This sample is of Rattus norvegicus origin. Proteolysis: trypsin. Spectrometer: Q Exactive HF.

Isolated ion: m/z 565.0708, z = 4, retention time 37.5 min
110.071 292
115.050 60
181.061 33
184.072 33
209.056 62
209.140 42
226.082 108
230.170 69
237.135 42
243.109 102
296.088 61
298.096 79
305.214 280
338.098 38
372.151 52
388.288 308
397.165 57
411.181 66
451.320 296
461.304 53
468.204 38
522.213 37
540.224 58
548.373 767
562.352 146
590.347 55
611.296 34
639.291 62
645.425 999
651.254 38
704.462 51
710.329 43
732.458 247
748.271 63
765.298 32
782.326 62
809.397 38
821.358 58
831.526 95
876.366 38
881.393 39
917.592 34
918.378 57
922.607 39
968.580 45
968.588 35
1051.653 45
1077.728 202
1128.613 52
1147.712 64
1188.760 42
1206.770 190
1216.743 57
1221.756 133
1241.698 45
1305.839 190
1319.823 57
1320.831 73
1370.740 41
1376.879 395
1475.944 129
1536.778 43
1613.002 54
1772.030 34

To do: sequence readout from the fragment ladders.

A neutral mass of 2256.254 Da follows from the precursor at m/z 565.0708 with charge 4+.

Series: y; read from: C-terminus; start: water plus a proton (19.018):
y1 451.320: +432.302 = K(+304.21)
y2 548.373: +97.053 = P
y3 645.425: +97.052 = P
y4 1077.728: +432.303 = K(+304.21)
y5 1206.770: +129.042 = E
y6 1305.839: +99.069 = V
y7 1376.879: +71.040 = A
y8 1475.944: +99.065 = V
y9 1613.002: +137.058 = H
Mass difference, last y ion to MH+: 644.26 = unidentified residues

b ladder from the N-terminus, baseline proton = 1.007:
b2 243.109: +242.102 = perhaps N + Q (order unknown)
b3 372.151: +129.042 = E
b? 782.326: +410.175 = unidentified residues
b? 881.393: +99.067 = V

Between the cleavages of b 372.151 and y 1613.002, by the precursor mass: 273.12 = perhaps C(+57.02) + L/I, or S + W (order unknown)

Partial sequence: [242.102]E[273.12]HVAVEK(+304.21)PPK(+304.21).

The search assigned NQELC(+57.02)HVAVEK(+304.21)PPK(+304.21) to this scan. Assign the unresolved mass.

- NQ: calculated 242.102, observed 242.102
- LC(+57.02): calculated 273.115, observed 273.12
Calculated mass 2256.255 Da; observed 2256.254 Da.

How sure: high, 99%
Interpreted peaks: 110.071 immonium H | 209.140 internal HV-CO | 226.082 b2-NH3 | 237.135 internal HV | 243.109 b2 | 298.096 internal C(+57.02)H | 305.214 cleaved tag | 372.151 b3 | 397.165 internal C(+57.02)HV | 411.181 internal LC(+57.02)H | 451.320 y1 | 468.204 b4-NH3 | 540.224 internal ELC(+57.02)H | 548.373 y2 | 562.352 internal EK(+304.21) | 645.425 y3 | 732.458 internal AVEK(+304.21) | 765.298 b6-NH3 | 782.326 b6 | 881.393 b7 | 1077.728 y4 | 1188.760 y5-H2O | 1206.770 y5 | 1305.839 y6 | 1376.879 y7 | 1475.944 y8 | 1613.002 y9